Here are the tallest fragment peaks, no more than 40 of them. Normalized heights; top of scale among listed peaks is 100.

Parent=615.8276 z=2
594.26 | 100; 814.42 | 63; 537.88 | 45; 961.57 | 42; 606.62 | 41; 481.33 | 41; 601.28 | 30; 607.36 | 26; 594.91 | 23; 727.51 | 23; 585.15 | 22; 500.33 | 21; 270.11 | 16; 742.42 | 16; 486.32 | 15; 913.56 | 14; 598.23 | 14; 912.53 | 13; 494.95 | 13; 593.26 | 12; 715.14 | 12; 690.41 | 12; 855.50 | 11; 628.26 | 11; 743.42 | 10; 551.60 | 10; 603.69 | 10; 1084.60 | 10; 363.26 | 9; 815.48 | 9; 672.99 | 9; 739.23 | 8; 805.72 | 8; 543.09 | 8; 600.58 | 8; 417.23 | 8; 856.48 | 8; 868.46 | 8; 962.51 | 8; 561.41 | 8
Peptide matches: {"(carb)-LLFSVQHSEK": "80%"}
Fragment annotation:
b2+ 270.11
y3+ 363.26
b3+ 417.23
y8++ 481.33
b4-H2O+ 486.32
y4+ 500.33
y9++ 537.88
b9++ 543.09
parent-H2O++ 606.62
y5+ 628.26
y6+ 727.51
y7+ 814.42
y7+ isotope 815.48
b7+ 868.46
y8+ 961.57
y8+ isotope 962.51
b9+ 1084.60

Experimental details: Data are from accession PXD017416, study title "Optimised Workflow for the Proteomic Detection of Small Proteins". Organism: Bacillus subtilis subsp. subtilis str. 168. The sample: strain: 168 trp+; material: cells; extract: Lys-C digest; method: LTQ Orbitrap Elite, CID. Precursor fragmentation: CID. The fragment scans are low resolution (about ±0.5 m/z).